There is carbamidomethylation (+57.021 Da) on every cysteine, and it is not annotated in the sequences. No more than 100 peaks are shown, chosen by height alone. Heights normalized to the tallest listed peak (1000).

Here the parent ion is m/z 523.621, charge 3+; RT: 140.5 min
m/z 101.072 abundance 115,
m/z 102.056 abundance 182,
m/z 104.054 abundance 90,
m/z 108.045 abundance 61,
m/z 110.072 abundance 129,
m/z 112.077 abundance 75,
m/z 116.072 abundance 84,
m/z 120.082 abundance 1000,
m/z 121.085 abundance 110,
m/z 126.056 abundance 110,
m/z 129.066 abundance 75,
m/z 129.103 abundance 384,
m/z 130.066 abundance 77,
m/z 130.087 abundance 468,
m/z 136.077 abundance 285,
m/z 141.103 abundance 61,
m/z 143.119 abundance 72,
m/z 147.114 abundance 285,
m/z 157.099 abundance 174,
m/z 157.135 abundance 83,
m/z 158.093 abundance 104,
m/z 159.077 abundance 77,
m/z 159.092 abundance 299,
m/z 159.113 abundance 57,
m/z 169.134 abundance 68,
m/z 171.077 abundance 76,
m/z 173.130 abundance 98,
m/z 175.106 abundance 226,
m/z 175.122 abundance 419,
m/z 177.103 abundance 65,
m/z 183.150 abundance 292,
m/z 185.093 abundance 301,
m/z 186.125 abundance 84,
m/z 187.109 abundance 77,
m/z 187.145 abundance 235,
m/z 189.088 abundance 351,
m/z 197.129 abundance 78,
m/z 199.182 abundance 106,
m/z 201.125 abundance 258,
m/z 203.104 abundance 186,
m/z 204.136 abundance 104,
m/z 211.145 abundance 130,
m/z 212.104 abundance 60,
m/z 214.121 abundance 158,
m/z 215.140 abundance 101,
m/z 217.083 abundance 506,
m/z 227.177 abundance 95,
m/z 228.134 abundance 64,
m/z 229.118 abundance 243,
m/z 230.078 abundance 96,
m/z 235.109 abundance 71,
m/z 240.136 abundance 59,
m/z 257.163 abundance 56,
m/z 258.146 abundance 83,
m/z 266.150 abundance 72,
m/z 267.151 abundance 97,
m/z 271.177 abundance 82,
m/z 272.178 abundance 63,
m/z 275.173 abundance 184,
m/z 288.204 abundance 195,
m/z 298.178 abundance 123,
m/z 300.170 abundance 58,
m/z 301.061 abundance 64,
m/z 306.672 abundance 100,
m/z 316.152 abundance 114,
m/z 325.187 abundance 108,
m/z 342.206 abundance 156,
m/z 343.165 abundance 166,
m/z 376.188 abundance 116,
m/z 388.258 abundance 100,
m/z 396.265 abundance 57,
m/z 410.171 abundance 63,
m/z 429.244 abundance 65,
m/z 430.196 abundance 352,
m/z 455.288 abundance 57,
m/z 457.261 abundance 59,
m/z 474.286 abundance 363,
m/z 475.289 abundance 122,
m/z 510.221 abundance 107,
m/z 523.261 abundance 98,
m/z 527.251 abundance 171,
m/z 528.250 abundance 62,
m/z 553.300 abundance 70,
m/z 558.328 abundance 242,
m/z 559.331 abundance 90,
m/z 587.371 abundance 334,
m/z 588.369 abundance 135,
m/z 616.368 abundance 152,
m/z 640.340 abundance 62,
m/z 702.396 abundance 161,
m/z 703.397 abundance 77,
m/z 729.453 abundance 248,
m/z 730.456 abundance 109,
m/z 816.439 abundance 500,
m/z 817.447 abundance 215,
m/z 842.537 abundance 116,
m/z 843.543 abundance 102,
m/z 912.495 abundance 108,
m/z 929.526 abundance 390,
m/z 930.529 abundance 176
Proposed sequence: SEVNPIINDLWLR
Probability: 99%
Modifications: none
Theoretical neutral mass: 1567.8358 Da
Explained intensity: 38%
Bonds covered: 11 of 12
Protein's organism: Candida albicans
Stretches of unproven order: S1-E2
Fragment ions: immonium E (102.056); y(1)-NH3 (158.093); immonium W (159.092); y(1) (175.122); a(2) (189.088); b(2) (217.083); y(2)-NH3 (271.177); y(2) (288.204); b(3) (316.152); int(NPI) (325.187); int(EVN) (343.165); b(4) (430.196); y(3)-NH3 (457.261); y(3) (474.286); y(3) 13C (475.289); b(5)-NH3 (510.221); b(5) (527.251); b(5) 13C (528.250); int(PIIND) (553.300); y(4) (587.371); y(4) 13C (588.369); b(6) (640.340); y(5) (702.396); y(5) 13C (703.397); y(6) (816.439); y(6) 13C (817.447); y(7)-NH3 (912.495); y(7) (929.526); y(7) 13C (930.529)

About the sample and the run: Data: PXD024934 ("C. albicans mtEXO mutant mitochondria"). Sampled organism(s): Candida albicans. The study examines how loss of the main mitochondrial RNA-degrading complex (mtEXO) changes the mitochondrial proteome of Candida albicans. Proteins from mitochondria isolated from mutant and control strains were compared by LC-MS/MS. The sample: material: isolated mitochondria; extract: FASP trypsin digest. The proteins underwent trypsin digestion. Acquisition: HCD on LTQ Orbitrap Elite.